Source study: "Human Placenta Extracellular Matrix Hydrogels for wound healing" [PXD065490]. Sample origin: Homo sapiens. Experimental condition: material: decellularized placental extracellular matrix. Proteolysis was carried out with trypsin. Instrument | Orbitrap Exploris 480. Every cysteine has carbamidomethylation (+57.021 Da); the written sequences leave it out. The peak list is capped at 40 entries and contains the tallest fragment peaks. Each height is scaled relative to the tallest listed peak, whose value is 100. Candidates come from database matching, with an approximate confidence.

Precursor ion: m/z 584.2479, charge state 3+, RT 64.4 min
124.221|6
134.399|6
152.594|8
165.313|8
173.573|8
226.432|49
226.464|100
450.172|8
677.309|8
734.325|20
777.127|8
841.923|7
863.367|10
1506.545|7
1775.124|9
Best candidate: CPCKENVEGNLCDR, good, 90%
Theoretical neutral mass: 1749.7233 Da
Error: -0.8 ppm
Explained intensity: 17%
Protein match: Laminin subunit gamma-3 (LAMC3, Q9Y6N6)
Location: 448-461
Species: Homo sapiens
Marked peaks: 450.17 (y(3)+), 677.31 (y(5)+), 734.33 (y(6)+), 863.37 (y(7)+)